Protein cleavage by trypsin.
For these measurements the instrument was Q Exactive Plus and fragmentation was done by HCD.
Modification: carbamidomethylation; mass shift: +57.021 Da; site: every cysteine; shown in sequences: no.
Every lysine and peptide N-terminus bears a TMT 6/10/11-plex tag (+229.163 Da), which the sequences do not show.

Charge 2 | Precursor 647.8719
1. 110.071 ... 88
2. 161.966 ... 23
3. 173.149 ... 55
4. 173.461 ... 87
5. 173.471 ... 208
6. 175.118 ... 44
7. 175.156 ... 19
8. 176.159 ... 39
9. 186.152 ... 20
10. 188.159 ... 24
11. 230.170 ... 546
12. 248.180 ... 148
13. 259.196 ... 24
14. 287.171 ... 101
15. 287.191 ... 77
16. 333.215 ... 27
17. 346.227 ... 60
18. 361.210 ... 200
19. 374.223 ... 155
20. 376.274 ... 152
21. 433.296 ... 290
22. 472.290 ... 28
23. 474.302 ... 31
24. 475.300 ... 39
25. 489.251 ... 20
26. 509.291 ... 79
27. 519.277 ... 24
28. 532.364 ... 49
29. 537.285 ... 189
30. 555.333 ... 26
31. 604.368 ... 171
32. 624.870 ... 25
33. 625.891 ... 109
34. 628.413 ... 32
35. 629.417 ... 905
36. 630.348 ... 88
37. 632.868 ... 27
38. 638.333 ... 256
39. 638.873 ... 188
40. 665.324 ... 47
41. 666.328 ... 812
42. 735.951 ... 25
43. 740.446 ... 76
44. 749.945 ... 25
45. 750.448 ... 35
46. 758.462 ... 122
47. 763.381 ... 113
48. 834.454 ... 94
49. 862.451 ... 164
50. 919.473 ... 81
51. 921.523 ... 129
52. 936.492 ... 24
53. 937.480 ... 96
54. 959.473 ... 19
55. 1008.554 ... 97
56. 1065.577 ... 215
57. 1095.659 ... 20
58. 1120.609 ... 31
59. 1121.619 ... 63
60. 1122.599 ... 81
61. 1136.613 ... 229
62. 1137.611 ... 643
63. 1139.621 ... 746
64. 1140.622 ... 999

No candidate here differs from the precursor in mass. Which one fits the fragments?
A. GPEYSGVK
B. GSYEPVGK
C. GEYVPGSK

GSYEPVGK, candidate B. A count of matched b and y ions gives 6 for A, 14 for B and 4 for C.

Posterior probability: 0.99
Ion assignments: 376.274 [y(1)]; 433.296 [y(2)]; 532.364 [y(3)]; 629.417 [y(4)]; 758.462 [y(5)]; 921.523 [y(6)]; 1008.554 [y(7)]; 287.191 [b(1)]; 374.223 [b(2)]; 537.285 [b(3)]; 666.328 [b(4)]; 763.381 [b(5)]; 862.451 [b(6)]; 919.473 [b(7)]; 740.446 [y(5)-H2O]; 519.277 [b(3)-H2O]; 259.196 [a(1)]; 346.227 [a(2)]; 509.291 [a(3)]; 638.333 [a(4)]; 834.454 [a(6)]; 638.873 [parent-H2O++]; 230.170 [tag ion]